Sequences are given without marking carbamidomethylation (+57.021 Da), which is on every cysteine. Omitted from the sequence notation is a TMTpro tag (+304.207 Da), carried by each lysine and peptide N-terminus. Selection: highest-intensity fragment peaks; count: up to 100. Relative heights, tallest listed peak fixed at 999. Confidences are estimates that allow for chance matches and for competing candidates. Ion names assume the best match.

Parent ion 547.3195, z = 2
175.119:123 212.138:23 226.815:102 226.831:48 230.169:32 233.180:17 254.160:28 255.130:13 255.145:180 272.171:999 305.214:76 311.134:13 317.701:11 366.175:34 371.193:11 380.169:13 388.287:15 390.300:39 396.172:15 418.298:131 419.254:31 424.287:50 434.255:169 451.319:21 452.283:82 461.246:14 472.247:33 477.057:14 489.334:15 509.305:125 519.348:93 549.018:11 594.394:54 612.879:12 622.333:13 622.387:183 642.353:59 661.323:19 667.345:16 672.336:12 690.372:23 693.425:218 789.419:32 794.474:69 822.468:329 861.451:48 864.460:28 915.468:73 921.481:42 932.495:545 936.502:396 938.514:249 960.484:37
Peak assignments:
175.119 → y1
272.171 → y2
472.247 → y4
642.353 → y6
452.283 → b1
509.305 → b2
622.387 → b3
693.425 → b4
822.468 → b5
254.160 → y2-18
255.145 → y2-17
424.287 → a1
594.394 → a3
794.474 → a5
371.193 → internal GIAE
305.214 → whole tag
Rank 1: FGIAEPR
Match probability: 0.99
Modifications: only the fixed ones
Precursor error: -0.7 ppm
Share of listed intensity explained: 52%
Cleavages seen: 6 of 6
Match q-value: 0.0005
Measured neutral mass: 1092.624 Da

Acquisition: The protease used was trypsin. The instrument was Orbitrap Fusion Lumos.